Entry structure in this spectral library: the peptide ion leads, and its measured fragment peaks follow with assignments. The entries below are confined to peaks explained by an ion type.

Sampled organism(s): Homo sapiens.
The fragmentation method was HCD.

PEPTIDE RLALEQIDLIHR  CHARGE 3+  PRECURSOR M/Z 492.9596
    110.072,71 [H immonium]
    156.592,26 [y2++]
    157.108,19 [y1-H2O]
    158.092,18 [y1-NH3]
    175.119,250 [y1]
    201.123,58 [ID-CO internal]
    213.135,26 [y3++]
    229.118,58 [ID internal]
    240.098,60 [EQ-H2O internal]
    258.108,26 [EQ internal]
    269.676,59 [y4++]
    270.191,27 [b2]
    292.181,76 [b5++]
    294.168,24 [y2-H2O]
    295.151,69 [y2-NH3]
    312.177,287 [y2]
    313.235,29 [a3]
    327.190,63 [y5++]
    341.229,213 [b3]
    356.211,22 [b6++]
    383.731,33 [y6++]
    408.235,22 [y3-NH3]
    425.261,355 [y3]
    426.318,133 [a4]
    437.286,17 [b4-NH3]
    438.755,38 [y7-H2O++]
    439.251,49 [y7-NH3++]
    454.313,558 [b4]
    487.286,30 [parent-NH3+++]
    521.319,18 [y4-NH3]
    538.346,472 [y4]
    555.362,117 [a5]
    565.346,17 [b5-H2O]
    566.331,28 [b5-NH3]
    583.356,747 [b5]
    635.365,26 [y5-H2O]
    636.348,56 [y5-NH3]
    653.372,999 [y5]
    683.419,102 [a6]
    693.403,30 [b6-H2O]
    694.392,37 [b6-NH3]
    711.414,722 [b6]
    766.455,268 [y6]
    796.501,46 [a7]
    824.502,30 [b7]
    877.490,58 [y7-NH3]
    894.515,59 [y7]
    922.499,56 [b8-NH3]
    939.525,198 [b8]
    1052.609,39 [b9]
    1165.697,16 [b10]
Assignment confidence: high

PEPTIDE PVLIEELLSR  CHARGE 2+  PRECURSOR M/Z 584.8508
    169.133,715 [a2]
    175.119,50 [y1]
    197.128,617 [b2]
    199.180,108 [LI-CO internal]
    213.159,26 [VL internal]
    227.175,60 [LI internal]
    262.150,30 [y2]
    310.212,348 [b3]
    372.176,26 [IEE internal]
    375.232,39 [y3]
    395.300,32 [a4]
    423.295,73 [b4]
    485.259,31 [LIEE internal]
    488.320,108 [y4]
    617.361,190 [y5]
    728.392,30 [y6-H2O]
    746.403,454 [y6]
    859.487,549 [y7]
    954.560,23 [y8-H2O]
    955.537,12 [y8-NH3]
    972.571,999 [y8]
    1071.639,207 [y9]
Assignment confidence: high

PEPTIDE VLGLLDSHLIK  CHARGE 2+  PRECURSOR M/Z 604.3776
    110.072,40 [H immonium]
    129.103,131 [y1-H2O]
    130.087,88 [y1-NH3]
    143.119,131 [LG-CO internal]
    147.114,163 [y1]
    171.114,157 [LG internal]
    185.166,999 [a2]
    213.161,377 [b2]
    260.198,57 [y2]
    270.183,397 [b3]
    284.198,98 [LGL internal]
    338.183,36 [SHL internal]
    340.128,25 [DSH internal]
    355.272,93 [y3-H2O]
    373.282,37 [y3]
    383.268,55 [b4]
    413.248,38 [y7++]
    451.269,23 [SHLI internal]
    453.211,75 [LDSH internal]
    469.791,42 [y8++]
    498.301,113 [y9++]
    510.343,48 [y4]
    554.843,128 [y10++]
    597.375,163 [y5]
    695.376,94 [y6-NH3]
    712.403,261 [y6]
    807.479,24 [y7-H2O]
    825.488,422 [y7]
    835.473,25 [b8]
    938.573,89 [y8]
    948.556,30 [b9]
    977.588,37 [y9-H2O]
    995.594,954 [y9]
    1108.678,99 [y10]
Assignment confidence: high

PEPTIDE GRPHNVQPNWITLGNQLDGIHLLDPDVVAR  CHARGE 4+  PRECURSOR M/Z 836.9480
    281.647,75 [b5++]
    331.181,75 [b6++]
    395.212,143 [b7++]
    398.184,82 [PNW internal]
    444.294,176 [y4]
    448.241,49 [b4]
    500.757,143 [b9++]
    562.284,77 [b5]
    567.820,51 [y10++]
    593.796,306 [b10++]
    633.361,71 [a6]
    650.340,47 [b11++]
    656.374,999 [y6]
    661.357,239 [b6]
    761.423,81 [a7]
    771.404,217 [y7]
    789.414,668 [b7]
    884.480,249 [y8]
    916.489,214 [y17++]
    973.038,74 [y18++]
    997.569,206 [y9]
    1000.511,272 [b9]
    1023.539,158 [y19++]
    1071.589,53 [y20-NH3++]
    1134.624,312 [y10]
    1186.599,58 [b10]
    1304.747,72 [y12]
    1419.765,76 [y13]
    1420.768,82 [y13 13C]
Assignment confidence: high

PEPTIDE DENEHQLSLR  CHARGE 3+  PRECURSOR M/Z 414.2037
    110.072,331 [H immonium]
    175.119,401 [y1]
    217.082,999 [a2]
    245.077,287 [b2]
    249.097,190 [EH-H2O internal]
    267.110,109 [EH internal]
    288.203,306 [y2]
    299.689,136 [y5-H2O++]
    375.235,938 [y3]
    377.221,696 [y6++]
    381.151,150 [NEH internal]
    432.739,298 [y7-H2O++]
    488.321,643 [y4]
    490.253,369 [y8-NH3++]
    498.765,704 [y8++]
    599.351,151 [y5-NH3]
    616.377,899 [y5]
    753.435,355 [y6]
    882.476,108 [y7]
Assignment confidence: high